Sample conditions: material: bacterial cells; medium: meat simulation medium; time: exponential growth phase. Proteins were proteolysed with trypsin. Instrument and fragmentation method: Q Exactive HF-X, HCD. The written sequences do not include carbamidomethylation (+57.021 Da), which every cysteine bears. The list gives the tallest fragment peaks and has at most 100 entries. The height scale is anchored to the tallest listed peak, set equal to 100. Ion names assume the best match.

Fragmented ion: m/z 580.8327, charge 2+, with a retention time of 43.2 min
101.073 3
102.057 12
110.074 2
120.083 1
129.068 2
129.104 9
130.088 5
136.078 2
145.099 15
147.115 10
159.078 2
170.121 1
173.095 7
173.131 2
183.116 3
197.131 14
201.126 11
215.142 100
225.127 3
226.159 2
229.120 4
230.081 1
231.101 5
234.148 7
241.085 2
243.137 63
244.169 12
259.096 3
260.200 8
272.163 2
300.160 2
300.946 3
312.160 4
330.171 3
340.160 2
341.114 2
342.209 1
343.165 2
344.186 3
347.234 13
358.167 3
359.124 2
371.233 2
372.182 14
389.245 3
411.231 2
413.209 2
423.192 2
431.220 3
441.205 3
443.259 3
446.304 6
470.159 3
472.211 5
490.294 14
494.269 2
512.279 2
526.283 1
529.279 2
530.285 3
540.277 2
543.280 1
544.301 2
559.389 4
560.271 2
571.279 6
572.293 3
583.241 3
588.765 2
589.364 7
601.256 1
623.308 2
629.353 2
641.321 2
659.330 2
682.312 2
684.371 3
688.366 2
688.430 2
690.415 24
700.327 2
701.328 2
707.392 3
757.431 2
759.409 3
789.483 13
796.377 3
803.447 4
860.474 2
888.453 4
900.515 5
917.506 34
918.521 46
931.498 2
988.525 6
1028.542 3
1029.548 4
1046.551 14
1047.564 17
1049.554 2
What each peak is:
- 102.057: imm E
- 129.104: y1-H2O
- 130.088: y1-NH3
- 147.115: y1
- 173.131: int. VT-CO
- 183.116: int. VT-H2O
- 201.126: int. VT
- 215.142: a2
- 225.127: b2-H2O
- 229.120: int. EV
- 231.101: int. TE
- 241.085: int. EE-H2O
- 243.137: b2
- 259.096: int. EE
- 260.200: y2
- 312.160: int. EVT-H2O
- 330.171: int. EVT
- 344.186: a3
- 358.167: int. EEV
- 371.233: y3-H2O
- 372.182: b3
- 389.245: y3
- 431.220: int. TVTE
- 443.259: int. VTEL
- 490.294: y4
- 589.364: y5
- 690.415: y6
- 789.483: y7
- 900.515: y8-H2O
- 918.521: y8
- 1047.564: y9
Best candidate: LEEVTVTELK
Match probability: 99%
Other possibilities: none in contention
Share of listed intensity explained: 61%
Protein: Carbamate kinase (arcC, A0AAW8RBD1)
Residues: 250-259
Organism: Carnobacterium divergens
Precursor neutral mass: 1159.651 Da
Order taken from the database: none
Probable second peptide in the scan: IEGGDELVLSK, 2+, precursor 580.32. Ions: y2 234.148, b3 300.160, y3 347.234, y4 446.304, b5 472.211, y5 559.389, b6 601.256, y6 688.430, y9 917.506, y10 1046.551